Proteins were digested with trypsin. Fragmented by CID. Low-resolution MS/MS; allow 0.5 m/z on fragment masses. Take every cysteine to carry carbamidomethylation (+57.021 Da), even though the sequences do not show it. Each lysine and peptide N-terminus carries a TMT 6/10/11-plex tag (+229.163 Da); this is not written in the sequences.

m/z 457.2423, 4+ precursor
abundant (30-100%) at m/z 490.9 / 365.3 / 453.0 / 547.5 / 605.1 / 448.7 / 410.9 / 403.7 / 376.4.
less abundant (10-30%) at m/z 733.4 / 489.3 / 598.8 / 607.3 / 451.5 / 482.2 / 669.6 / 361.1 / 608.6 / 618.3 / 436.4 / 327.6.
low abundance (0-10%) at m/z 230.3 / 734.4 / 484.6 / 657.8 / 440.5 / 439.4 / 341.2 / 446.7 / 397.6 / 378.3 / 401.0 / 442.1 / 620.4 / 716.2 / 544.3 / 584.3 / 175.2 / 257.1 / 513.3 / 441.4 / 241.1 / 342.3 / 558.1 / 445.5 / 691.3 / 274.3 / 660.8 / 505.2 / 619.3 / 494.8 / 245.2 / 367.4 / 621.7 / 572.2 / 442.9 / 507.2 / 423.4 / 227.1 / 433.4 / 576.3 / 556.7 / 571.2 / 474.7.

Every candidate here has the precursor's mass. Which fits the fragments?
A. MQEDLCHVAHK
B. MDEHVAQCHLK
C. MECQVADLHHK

MQEDLCHVAHK, option A. Matched ions (b and y): 22 for A, 9 for B and 9 for C.

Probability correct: 99%
Matched peaks: 376.4 is y1 | 513.3 is y2 | 584.3 is y3 | 410.9 is y5^2+ | 490.9 is y6^2+ | 327.6 is y6^3+ | 547.5 is y7^2+ | 365.3 is y7^3+ | 605.1 is y8^2+ | 403.7 is y8^3+ | 669.6 is y9^2+ | 361.1 is b1 | 489.3 is b2 | 618.3 is b3 | 572.2 is b7^2+ | 484.6 is b10^3+ | 733.4 is b4 or y10^2+ | 453.0 is prec-H2O^4+ | 619.3 is b3 M+1